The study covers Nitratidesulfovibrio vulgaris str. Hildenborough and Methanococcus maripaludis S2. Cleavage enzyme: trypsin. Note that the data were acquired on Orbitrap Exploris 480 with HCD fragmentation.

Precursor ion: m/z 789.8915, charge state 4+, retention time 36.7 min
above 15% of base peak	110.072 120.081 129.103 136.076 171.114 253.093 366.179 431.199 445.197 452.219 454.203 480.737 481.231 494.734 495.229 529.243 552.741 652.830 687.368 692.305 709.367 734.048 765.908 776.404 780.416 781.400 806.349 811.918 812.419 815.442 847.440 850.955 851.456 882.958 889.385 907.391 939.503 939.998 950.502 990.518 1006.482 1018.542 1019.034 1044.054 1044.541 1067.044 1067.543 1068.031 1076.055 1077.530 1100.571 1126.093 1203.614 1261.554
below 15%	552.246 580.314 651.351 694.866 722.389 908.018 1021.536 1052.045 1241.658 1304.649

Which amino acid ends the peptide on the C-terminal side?
That is lysine (K).

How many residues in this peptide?
Length: 28 residues.

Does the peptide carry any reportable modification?
Yes, the following: oxidation on M26.

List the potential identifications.
HDIYYNTVDGTLAAAYFYKDLAAKGM(+15.99)TK (high, 99%)

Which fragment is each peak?
  1076.055 y20(2+)
  882.958 y16(2+)
  529.243 b4
  907.391 b7
  806.349 b6
  847.440 y15(2+)
  136.076 immonium Y
  692.305 b5
  889.385 b7-18
  454.203 b7(2+)
  939.998 y17(2+) M+1
  445.197 b7-18(2+)
  815.442 y15-64(2+)
  939.503 y17(2+)
  1018.542 y19(2+)
  1044.054 y20-64(2+)
  812.419 y14(2+) M+1
  129.103 y1-18
  950.502 y9
  1067.543 y20-17(2+)
  811.918 y14(2+)
  110.072 immonium H
  452.219 y4
  851.456 y16-64(2+) M+1
  776.404 y13(2+)
  494.734 b8-18(2+)
  366.179 b3
  850.955 y16-64(2+)
  253.093 b2
  1067.044 y20-18(2+)
  1261.554 b11-18
  552.741 b9-17(2+)
  120.081 immonium F
  495.229 b8-17(2+)
  722.389 y7
  552.246 b9-18(2+)
  1241.658 y11
  580.314 y5
  651.351 y6
  694.866 y12(2+)

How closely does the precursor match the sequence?
The calculated m/z comes out at 789.8891, for an error of +3.0 ppm.